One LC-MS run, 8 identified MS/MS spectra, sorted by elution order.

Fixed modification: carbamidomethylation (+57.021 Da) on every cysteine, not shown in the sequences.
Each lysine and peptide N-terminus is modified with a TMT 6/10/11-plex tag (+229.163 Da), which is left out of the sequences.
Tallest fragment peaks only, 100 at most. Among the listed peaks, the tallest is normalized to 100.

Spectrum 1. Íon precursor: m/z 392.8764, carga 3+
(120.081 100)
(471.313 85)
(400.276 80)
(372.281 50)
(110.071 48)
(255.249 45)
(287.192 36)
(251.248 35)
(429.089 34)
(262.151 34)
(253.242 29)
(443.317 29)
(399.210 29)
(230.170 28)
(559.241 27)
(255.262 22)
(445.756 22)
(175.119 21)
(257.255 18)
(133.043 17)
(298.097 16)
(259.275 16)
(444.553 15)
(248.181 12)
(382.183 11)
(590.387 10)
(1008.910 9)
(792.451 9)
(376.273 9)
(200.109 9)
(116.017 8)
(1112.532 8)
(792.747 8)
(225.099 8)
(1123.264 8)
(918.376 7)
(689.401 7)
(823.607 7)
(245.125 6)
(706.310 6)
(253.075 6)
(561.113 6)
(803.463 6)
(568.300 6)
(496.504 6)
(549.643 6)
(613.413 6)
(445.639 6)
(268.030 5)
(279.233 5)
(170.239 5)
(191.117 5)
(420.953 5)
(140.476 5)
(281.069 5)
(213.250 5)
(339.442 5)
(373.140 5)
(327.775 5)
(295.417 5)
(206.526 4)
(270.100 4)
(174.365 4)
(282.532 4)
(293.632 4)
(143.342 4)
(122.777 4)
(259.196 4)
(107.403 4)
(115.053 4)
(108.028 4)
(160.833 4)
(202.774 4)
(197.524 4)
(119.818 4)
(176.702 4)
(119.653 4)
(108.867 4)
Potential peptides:
- GLAFCHSR (prob. 0.99)
Modified residues: only the fixed ones
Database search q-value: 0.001
Source protein: Cell division protein kinase 5 (A0A3Q2DAG5)
Protein's organism: Cyprinodon variegatus
Observed mass: 1175.607 Da
Matched peaks:
ion	m/z
y1	175.12
y2	262.15
y3	399.21
y3(2+)	200.11
y4	559.24
y5	706.31
b1	287.19
b2	400.28
b3	471.31
y2-NH3	245.13
y3-NH3	382.18
a1	259.20
a2	372.28
a3	443.32
int(HS)	225.10
int(CH-CO)	270.10
int(CH)	298.10
imm(H)	110.07
imm(F)	120.08
imm(C(cam))	133.04
whole tag	230.17

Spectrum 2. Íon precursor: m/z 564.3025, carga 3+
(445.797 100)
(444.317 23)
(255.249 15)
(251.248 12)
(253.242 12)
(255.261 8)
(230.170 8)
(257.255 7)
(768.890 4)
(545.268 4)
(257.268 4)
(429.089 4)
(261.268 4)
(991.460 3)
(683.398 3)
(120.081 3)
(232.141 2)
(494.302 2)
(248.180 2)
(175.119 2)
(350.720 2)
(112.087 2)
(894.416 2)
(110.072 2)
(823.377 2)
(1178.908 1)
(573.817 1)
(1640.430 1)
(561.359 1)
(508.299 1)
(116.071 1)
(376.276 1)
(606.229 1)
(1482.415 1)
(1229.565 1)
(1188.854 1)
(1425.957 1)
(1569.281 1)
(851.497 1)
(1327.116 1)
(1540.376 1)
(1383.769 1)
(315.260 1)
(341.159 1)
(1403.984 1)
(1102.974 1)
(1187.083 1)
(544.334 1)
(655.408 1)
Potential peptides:
- LSNRPAFMPSEGR (prob. 0.90)
Modified residues: only the fixed ones
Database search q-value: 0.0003
Observed mass: 1689.886 Da
Matched peaks:
ion	m/z
y1	175.12
y2	232.14
y5	545.27
y7	823.38
y8	894.42
y9	991.46
b3	544.33
b4(2+)	350.72
b7(2+)	508.30
b8(2+)	573.82
b4-NH3	683.40
b6-NH3	851.50
a1	315.26
imm(R-NH3)	112.09
imm(F)	120.08
whole tag	230.17

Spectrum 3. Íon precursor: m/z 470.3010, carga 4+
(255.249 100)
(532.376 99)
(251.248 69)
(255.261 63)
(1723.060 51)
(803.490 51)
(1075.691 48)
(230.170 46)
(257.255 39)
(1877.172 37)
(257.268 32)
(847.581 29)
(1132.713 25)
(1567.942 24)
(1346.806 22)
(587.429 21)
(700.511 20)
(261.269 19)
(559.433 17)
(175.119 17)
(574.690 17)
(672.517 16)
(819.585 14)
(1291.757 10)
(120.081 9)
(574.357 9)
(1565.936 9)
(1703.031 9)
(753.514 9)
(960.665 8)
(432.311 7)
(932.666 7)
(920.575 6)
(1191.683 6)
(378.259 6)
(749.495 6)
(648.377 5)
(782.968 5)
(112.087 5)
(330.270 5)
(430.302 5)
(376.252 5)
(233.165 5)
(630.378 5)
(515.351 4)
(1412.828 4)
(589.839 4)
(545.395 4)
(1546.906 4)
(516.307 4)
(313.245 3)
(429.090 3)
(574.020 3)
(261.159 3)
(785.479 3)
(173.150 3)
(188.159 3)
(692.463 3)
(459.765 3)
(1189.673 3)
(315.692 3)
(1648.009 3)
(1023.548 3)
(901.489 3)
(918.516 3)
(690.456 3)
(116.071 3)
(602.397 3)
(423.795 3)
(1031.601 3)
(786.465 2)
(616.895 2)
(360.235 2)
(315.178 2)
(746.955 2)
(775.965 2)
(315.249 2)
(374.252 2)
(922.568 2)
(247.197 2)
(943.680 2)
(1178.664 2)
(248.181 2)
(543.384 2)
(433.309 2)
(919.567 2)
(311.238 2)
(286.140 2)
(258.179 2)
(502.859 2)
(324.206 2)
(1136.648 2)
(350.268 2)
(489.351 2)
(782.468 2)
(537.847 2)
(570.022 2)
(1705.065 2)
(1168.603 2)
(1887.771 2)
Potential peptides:
- KIFLDGVDKR (prob. 0.99)
Modified residues: only the fixed ones
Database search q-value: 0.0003
Observed mass: 1877.175 Da
Matched peaks:
ion	m/z
y1	175.12
y2	532.38
y3(2+)	324.21
y5	803.49
y6	918.52
y6(2+)	459.77
y7	1031.60
y7(2+)	516.31
y8	1178.66
y8(2+)	589.84
y9	1291.76
b1	587.43
b2	700.51
b3	847.58
b4	960.67
b5	1075.69
b6	1132.71
b8	1346.81
y2-NH3	515.35
y2-NH3(2+)	258.18
y3-NH3	630.38
y3-NH3(2+)	315.69
y5-H2O	785.48
y5-NH3	786.47
y6-NH3	901.49
a1	559.43
a2	672.52
a3	819.59
a4	932.67
int(LDG)	286.14
imm(R-NH3)	112.09
imm(F)	120.08
whole tag	230.17

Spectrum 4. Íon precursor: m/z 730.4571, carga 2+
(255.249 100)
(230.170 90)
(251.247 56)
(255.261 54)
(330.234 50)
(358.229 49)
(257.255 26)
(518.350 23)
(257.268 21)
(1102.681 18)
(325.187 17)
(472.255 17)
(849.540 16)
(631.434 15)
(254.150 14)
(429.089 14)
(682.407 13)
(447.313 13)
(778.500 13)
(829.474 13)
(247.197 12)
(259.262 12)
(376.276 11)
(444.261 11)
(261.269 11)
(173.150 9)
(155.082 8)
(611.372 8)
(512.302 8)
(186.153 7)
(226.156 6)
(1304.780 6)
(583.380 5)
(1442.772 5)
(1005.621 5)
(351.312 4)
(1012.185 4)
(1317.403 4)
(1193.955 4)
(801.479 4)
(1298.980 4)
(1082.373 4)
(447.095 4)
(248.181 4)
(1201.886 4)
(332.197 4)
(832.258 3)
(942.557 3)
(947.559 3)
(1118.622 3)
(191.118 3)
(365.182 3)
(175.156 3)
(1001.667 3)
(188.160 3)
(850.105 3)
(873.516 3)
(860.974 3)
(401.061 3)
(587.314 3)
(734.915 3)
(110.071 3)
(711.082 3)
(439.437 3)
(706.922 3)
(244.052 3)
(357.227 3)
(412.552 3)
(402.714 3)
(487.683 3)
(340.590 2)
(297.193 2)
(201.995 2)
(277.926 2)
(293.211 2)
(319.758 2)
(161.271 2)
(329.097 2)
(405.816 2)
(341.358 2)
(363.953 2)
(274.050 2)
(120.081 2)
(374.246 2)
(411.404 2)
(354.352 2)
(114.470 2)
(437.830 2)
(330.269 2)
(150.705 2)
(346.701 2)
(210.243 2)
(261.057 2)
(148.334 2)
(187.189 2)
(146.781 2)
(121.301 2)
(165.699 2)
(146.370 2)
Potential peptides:
- QPGVAFIAAK (prob. 0.99)
Modified residues: only the fixed ones
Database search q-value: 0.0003
Source protein: Cathepsin D (A0A3Q2FFT0)
Protein's organism: Cyprinodon variegatus
Observed mass: 1458.900 Da
Matched peaks:
ion	m/z
y1	376.28
y2	447.31
y3	518.35
y4	631.43
y5	778.50
y6	849.54
y8	1005.62
y9	1102.68
b1	358.23
b3	512.30
b4	611.37
b5	682.41
b6	829.47
b7	942.56
a1	330.23
a4	583.38
a6	801.48
int(PGV)	254.15
int(PGVA)	325.19
int(AFI)	332.20
int(PGVAF)	472.26
imm(F)	120.08
whole tag	230.17

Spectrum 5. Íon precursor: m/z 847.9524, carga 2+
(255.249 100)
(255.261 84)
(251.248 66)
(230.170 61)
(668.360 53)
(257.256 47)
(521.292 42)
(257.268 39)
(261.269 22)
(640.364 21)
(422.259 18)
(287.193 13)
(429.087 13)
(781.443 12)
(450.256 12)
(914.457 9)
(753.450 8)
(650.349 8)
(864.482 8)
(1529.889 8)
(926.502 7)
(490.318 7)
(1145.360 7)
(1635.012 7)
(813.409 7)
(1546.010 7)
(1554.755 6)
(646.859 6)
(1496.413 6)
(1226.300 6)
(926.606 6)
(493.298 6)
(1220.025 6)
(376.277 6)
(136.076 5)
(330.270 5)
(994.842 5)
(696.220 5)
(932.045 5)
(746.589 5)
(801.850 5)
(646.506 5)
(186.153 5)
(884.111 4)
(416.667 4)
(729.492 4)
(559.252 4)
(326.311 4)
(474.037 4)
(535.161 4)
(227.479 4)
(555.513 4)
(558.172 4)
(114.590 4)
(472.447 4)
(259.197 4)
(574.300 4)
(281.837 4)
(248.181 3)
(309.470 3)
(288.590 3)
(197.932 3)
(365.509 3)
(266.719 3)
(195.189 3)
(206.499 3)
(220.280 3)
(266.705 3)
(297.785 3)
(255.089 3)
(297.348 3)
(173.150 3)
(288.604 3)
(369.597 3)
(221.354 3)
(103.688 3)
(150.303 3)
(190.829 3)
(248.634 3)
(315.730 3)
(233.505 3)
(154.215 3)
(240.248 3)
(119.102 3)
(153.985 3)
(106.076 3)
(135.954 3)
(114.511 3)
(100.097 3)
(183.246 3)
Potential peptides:
- GYAFITYCNK (prob. 0.99)
Modified residues: only the fixed ones
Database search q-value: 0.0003
Source protein: Heterogeneous nuclear ribonucleoprotein R (A0A3Q2D9Q3)
Protein's organism: Cyprinodon variegatus
Observed mass: 1693.890 Da
Matched peaks:
ion	m/z
y1	376.28
y2	490.32
y3	650.35
y4	813.41
y5	914.46
b1	287.19
b2	450.26
b3	521.29
b4	668.36
b5	781.44
b6-H2O	864.48
a1	259.20
a2	422.26
a3	493.30
a4	640.36
a5	753.45
imm(Y)	136.08
whole tag	230.17

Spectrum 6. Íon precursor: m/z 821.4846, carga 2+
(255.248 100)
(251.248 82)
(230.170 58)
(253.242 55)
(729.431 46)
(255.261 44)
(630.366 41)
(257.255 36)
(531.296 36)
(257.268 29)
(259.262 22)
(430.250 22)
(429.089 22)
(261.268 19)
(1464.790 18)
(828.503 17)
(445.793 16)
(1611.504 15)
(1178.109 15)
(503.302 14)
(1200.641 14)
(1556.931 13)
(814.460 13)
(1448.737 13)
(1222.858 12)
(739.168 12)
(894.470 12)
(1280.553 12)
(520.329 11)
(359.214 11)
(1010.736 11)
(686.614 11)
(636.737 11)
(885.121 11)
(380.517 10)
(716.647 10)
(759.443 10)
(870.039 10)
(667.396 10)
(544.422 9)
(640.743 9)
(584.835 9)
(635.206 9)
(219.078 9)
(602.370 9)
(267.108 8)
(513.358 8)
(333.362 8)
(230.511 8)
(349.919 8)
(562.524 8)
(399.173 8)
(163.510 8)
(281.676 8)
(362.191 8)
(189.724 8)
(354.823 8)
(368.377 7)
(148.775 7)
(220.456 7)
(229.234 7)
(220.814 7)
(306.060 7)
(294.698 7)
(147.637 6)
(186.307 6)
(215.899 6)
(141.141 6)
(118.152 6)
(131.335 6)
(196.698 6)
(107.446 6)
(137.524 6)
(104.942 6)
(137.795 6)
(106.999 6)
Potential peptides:
- EATVVVFFGSK (prob. 0.99)
Modified residues: only the fixed ones
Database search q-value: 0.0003
Source protein: Amine oxidase (A0A3Q2ECD6)
Protein's organism: Cyprinodon variegatus
Observed mass: 1640.955 Da
Matched peaks:
ion	m/z
y3	520.33
y4	667.40
y5	814.46
b1	359.21
b2	430.25
b3	531.30
b4	630.37
b5	729.43
b6	828.50
a3	503.30
a4	602.37
whole tag	230.17

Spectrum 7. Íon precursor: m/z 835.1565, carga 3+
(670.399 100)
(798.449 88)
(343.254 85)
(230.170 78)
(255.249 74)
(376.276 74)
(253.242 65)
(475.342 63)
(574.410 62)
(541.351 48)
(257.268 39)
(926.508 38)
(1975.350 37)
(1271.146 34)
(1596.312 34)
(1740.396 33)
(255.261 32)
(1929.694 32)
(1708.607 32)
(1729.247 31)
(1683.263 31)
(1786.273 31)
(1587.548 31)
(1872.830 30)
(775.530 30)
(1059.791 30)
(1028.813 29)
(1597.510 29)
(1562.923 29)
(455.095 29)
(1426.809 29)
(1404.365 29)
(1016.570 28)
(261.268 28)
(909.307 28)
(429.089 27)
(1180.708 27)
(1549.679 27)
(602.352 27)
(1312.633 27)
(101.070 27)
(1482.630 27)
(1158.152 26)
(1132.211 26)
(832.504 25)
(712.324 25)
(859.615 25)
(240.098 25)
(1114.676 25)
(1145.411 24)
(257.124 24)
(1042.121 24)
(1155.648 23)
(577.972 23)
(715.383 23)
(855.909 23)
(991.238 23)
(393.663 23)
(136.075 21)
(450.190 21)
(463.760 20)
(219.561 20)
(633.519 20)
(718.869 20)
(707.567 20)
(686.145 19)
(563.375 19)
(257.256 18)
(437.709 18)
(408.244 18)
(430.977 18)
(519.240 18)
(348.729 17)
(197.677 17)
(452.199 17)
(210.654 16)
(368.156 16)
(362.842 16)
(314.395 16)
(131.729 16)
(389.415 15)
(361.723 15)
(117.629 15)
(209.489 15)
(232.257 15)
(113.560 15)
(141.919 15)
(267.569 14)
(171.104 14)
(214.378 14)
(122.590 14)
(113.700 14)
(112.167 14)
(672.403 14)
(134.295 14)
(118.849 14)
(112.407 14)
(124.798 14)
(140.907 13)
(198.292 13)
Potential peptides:
- IPTEQQQLLSAYQSLVVK (prob. 0.90)
Modified residues: only the fixed ones
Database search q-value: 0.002
Source protein: E3 UFM1-protein ligase 1 (A0A3Q2CWR1)
Protein's organism: Cyprinodon variegatus
Observed mass: 2502.448 Da
Matched peaks:
ion	m/z
y1	376.28
y2	475.34
y3	574.41
b1	343.25
b3	541.35
b4	670.40
b5	798.45
b6	926.51
int(PTEQQQ)	712.32
imm(Q)	101.07
imm(Y)	136.08
whole tag	230.17

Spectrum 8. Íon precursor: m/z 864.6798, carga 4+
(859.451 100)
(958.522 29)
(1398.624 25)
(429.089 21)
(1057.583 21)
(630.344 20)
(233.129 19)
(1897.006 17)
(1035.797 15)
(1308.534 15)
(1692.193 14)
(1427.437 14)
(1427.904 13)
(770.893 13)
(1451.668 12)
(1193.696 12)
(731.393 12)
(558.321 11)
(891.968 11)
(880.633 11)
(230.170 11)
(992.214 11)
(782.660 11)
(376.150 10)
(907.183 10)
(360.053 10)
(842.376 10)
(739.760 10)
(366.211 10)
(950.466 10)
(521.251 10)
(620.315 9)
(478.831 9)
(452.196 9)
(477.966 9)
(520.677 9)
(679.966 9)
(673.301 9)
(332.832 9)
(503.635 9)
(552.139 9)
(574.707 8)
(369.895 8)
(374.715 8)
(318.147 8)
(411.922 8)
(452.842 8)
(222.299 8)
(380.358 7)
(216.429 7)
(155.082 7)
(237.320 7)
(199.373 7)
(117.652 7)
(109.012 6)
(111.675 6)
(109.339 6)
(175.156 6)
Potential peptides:
- WVDTQVVLAMPYDTPIPGYMNNTVNTMR (prob. 0.90)
Modified residues: only the fixed ones
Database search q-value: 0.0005
Source protein: Alpha-1,4 glucan phosphorylase (A0A3Q2CIL7)
Protein's organism: Cyprinodon variegatus
Observed mass: 3454.690 Da
Matched peaks:
ion	m/z
y4	521.25
y5	620.32
b3	630.34
b4	731.39
b5	859.45
b6	958.52
b7	1057.58
int(PGY)	318.15
int(PYD)	376.15
whole tag	230.17

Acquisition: In terms of species, the sample is from Cyprinodon variegatus. The peptides result from digestion with trypsin. Spectra were acquired on LTQ Orbitrap Elite.